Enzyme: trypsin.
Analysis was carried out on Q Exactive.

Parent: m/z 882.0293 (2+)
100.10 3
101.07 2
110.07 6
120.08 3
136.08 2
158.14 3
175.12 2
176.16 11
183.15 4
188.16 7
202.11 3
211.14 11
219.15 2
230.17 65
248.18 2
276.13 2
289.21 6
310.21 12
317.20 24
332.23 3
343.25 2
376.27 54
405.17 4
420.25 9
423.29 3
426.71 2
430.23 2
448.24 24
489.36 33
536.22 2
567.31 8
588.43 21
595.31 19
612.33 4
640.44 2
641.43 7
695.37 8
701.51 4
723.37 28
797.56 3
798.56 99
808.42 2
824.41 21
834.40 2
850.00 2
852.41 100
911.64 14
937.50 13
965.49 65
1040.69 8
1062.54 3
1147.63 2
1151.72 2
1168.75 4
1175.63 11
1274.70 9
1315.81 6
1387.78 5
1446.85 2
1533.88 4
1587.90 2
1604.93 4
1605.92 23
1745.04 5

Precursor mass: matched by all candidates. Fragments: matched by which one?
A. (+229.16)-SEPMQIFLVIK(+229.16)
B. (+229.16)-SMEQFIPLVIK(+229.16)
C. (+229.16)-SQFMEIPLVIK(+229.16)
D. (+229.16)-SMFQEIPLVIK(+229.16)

(+229.16)-SMFQEIPLVIK(+229.16), choice D. How many b and y ions match? 10 for A, 16 for B, 16 for C and 20 for D.

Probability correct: 99%
Annotated peaks: 101.07 [immonium Q], 120.08 [immonium F], 183.15 [int(IP-CO)], 211.14 [int(IP)], 230.17 [tag ion], 276.13 [int(FQ)], 289.21 [a1], 310.21 [int(PLV)], 317.20 [b1], 376.27 [y1], 405.17 [int(FQE)], 420.25 [a2], 423.29 [int(IPLV)], 430.23 [b2-H2O], 448.24 [b2], 489.36 [y2], 536.22 [int(MFQE)], 567.31 [a3], 588.43 [y3], 595.31 [b3], 695.37 [a4], 701.51 [y4], 723.37 [b4], 798.56 [y5], 824.41 [a5], 834.40 [b5-H2O], 852.41 [b5], 911.64 [y6], 937.50 [a6], 965.49 [b6], 1040.69 [y7], 1062.54 [b7], 1147.63 [a8], 1151.72 [y8-NH3], 1168.75 [y8], 1175.63 [b8], 1274.70 [b9], 1315.81 [y9], 1387.78 [b10], 1446.85 [y10]